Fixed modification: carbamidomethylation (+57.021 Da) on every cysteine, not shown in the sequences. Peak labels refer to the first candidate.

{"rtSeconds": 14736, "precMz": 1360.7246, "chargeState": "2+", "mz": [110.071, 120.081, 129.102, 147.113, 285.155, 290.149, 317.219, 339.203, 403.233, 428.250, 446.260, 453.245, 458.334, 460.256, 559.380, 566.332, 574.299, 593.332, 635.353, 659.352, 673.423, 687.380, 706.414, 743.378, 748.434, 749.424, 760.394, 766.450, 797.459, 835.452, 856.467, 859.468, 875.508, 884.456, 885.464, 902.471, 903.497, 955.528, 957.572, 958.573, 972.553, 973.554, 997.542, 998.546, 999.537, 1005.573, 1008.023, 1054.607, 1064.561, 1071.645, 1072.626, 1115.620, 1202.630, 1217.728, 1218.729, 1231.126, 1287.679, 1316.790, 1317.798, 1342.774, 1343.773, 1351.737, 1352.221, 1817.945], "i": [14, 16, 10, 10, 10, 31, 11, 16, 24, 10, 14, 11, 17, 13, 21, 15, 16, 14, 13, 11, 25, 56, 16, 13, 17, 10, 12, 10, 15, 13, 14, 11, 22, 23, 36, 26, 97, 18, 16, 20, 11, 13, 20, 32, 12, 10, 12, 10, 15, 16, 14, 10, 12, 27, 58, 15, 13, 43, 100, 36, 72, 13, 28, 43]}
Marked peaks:
147.11,y1 +K
317.22,y3 +GL
446.26,y4 +E
593.33,y5 +F
706.41,y6 +L
835.45,y7 +E
1005.57,y9 +AV
1817.95,y17
339.20,b3 +PLQ
453.25,b4 +N
566.33,b5 +L
766.45,b7 +SL
903.50,b8 +H
1008.02,b19(2+)
1064.56,b20(2+) +L
1202.63,b22(2+) +FE
1231.13,b23(2+) +G
1287.68,b24(2+) +L
129.10,y1-18
428.25,y4-18
635.35,b6-18
748.43,b7-18
749.42,b7-17
885.46,b17-17(2+)
875.51,a8
1351.74,precursor-18(2+)
1352.22,precursor-17(2+)
110.07,imm(H)
120.08,imm(F)
Likeliest peptide: PLQNLSLHPGSSALHYAVELFEGLK
Certainty: almost certain, 99%
Not ruled out: nothing close
Mods: none
Molecular formula: C125H194N32O36
Theoretical neutral mass: 2719.4334 Da
Error: +0.5 ppm
Explained intensity: 38%
Bond coverage: 13 of 24
Protein match: Branched-chain-amino-acid aminotransferase, cytosolic (BCAT1, P54687)
Protein positions: 75-99

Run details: The biological material was derived from Homo sapiens. Experimental condition: material: cell line; strain: KURAMOCHI. Proteolysis: trypsin. The fragmentation method was HCD.